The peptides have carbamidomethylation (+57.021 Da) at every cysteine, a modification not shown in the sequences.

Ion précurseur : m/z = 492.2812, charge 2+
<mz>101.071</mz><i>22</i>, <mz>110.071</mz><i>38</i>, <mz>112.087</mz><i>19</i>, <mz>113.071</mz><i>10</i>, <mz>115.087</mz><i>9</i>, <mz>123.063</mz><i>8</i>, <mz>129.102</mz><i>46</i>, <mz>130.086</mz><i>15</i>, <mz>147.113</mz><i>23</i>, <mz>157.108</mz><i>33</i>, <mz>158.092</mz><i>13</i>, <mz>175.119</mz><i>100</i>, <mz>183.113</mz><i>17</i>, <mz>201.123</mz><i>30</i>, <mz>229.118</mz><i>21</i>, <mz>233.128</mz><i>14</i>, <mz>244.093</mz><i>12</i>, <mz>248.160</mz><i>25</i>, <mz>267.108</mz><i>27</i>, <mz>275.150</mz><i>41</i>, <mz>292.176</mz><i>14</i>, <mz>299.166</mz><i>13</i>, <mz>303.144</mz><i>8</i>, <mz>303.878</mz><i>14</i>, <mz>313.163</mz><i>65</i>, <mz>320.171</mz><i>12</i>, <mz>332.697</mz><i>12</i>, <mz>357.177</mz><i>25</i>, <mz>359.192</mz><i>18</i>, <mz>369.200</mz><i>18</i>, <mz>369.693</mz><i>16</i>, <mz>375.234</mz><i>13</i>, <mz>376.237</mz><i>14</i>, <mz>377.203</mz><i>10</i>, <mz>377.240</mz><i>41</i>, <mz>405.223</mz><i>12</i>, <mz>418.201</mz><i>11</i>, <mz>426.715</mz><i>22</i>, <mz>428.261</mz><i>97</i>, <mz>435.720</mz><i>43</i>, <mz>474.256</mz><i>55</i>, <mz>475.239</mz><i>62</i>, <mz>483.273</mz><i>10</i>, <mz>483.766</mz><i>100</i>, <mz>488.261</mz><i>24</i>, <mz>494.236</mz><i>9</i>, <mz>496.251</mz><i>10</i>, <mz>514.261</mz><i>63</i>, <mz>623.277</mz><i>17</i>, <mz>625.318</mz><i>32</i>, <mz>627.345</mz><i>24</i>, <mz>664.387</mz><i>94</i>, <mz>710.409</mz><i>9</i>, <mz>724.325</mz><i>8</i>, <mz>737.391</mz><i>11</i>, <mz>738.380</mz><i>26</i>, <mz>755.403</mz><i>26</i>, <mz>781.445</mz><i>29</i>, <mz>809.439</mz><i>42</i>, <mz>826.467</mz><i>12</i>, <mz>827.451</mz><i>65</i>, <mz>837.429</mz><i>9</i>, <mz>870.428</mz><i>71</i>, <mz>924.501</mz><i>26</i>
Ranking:
* RYPAHLAR | confident
Elemental formula: C44H70N16O10 | Calculated mass: 982.5461 Da | Precursor error: +1.8 ppm | Bond coverage: 5 of 7 | Measured neutral mass: 982.548 Da | Residues the ladder does not order: P3-A4, L6-A7
Explained peaks: y1 = 175.119, y6 = 664.387, y6++ = 332.697, y7 = 827.451, b2 = 320.171, b4 = 488.261, b5 = 625.318, b5++ = 313.163, b7 = 809.439, b7++ = 405.223, y1-H2O = 157.108, y1-NH3 = 158.092, b2-NH3 = 303.144, a2 = 292.176, a7 = 781.445, parent-H2O++ = 483.273, parent-NH3++ = 483.766, H immonium = 110.071, R-NH3 immonium = 112.087

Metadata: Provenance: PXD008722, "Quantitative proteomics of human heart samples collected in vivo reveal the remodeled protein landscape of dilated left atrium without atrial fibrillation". In terms of species, the sample is from Homo sapiens. Proteins were cut into peptides with trypsin. The spectra come from Q Exactive, and fragmentation was by HCD.